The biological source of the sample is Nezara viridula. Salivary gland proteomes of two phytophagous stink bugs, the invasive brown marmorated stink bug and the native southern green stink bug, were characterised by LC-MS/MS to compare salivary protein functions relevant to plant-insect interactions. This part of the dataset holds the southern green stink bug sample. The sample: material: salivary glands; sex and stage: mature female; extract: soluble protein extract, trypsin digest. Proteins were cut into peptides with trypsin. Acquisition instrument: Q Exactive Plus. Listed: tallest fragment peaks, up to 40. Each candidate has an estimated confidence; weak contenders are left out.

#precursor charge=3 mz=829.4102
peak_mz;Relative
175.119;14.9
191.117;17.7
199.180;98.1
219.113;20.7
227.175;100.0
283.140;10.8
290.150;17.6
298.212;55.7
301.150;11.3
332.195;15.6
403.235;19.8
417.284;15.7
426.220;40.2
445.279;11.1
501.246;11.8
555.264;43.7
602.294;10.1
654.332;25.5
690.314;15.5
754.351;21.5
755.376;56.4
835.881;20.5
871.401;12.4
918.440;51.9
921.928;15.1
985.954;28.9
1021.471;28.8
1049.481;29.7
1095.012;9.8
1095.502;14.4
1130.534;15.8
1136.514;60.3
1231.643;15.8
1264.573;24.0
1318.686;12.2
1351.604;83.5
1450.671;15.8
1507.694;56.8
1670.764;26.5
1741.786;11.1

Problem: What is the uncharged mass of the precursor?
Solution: 2485.209 Da, found by subtracting 1.00728 from the m/z and multiplying the difference by 3.

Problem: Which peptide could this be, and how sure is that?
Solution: LLAFAGATAYGVSQSMYTVEGGHR
P(correct): 99%
Close rivals: none in contention

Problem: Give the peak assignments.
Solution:
227.175 → b2
199.180 → a2
1351.604 → y12
1136.514 → y10
1507.694 → y14
755.376 → y7
298.212 → b3
918.440 → y8
555.264 → y5
426.220 → y4
1049.481 → y9
985.954 → y19(2+)
1021.471 → y20(2+)
1670.764 → y15
654.332 → y6
1264.573 → y11
754.351 → y14(2+)
219.113 → int. AF
835.881 → y15(2+)
403.235 → int. LAFA
191.117 → int. AF-28
290.150 → int. AFA
1130.534 → y22(2+)
1450.671 → y13
417.284 → a4
332.195 → int. LAF
921.928 → y17(2+)
175.119 → y1
871.401 → y16(2+)
301.150 → int. AGAT
445.279 → b4
1741.786 → y16
1095.012 → y21(2+)

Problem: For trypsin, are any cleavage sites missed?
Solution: No missed cleavages.

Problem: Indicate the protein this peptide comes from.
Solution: Prohibitin (NEZAVI_LOCUS15161, A0A9P0HR37), residues 26 to 49.

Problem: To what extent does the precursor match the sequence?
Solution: The calculated m/z is 829.4093, so the error is +1.1 ppm.

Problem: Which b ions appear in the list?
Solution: b2, b3 and b4.